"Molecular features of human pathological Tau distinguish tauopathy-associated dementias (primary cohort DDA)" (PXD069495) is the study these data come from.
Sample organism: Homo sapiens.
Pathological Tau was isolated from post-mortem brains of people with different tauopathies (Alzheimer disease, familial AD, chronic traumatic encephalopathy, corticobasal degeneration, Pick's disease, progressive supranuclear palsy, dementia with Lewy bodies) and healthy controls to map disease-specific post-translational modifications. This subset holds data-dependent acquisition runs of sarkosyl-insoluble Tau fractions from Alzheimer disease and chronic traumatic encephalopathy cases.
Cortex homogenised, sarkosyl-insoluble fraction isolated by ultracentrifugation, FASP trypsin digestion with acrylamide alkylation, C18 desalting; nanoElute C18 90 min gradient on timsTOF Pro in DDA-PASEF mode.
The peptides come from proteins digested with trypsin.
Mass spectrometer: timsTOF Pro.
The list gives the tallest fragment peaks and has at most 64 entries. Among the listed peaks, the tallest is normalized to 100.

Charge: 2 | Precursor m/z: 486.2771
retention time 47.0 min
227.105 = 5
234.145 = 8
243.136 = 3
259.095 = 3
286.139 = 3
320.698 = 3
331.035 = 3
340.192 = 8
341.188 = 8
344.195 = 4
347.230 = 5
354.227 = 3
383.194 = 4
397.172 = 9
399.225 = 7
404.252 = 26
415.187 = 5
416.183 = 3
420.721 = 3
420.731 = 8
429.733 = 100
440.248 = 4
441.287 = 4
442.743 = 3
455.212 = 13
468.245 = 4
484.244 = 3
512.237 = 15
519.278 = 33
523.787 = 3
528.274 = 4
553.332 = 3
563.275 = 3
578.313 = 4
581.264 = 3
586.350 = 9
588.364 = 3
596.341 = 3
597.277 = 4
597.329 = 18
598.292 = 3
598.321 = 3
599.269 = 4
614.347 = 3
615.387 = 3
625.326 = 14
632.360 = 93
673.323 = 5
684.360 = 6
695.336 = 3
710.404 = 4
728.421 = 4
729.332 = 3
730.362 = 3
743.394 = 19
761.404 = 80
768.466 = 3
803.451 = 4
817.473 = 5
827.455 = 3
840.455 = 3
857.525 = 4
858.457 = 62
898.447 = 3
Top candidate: LPEIDGLSK
Reliability: secure
Modifications: none | Chemical formula: C43H74N10O15 | Calculated mass: 970.5335 Da | Error: +6.3 ppm | Backbone bonds with an ion: 7 of 8 | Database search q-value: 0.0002 | Precursor neutral mass: 970.540 Da | Specificity: one end was not made by the enzyme | Residues the ladder does not order: S8-K9
Peak labels: y8^2 at 429.733, y6 at 632.360, y7 at 761.404, y8 at 858.457, y5 at 519.278, y4 at 404.252, y7-18 at 743.394, a6 at 597.329, int(PEIDG) at 512.237, b6 at 625.326, int(PEID) at 455.212, b3 at 340.192, y2 at 234.145, y8-18^2 at 420.731, int(IDGL) at 399.225, int(PE) at 227.105, y3 at 347.230, y6-18 at 614.347, y8-18 at 840.455, int(IDG) at 286.139, int(EI) at 243.136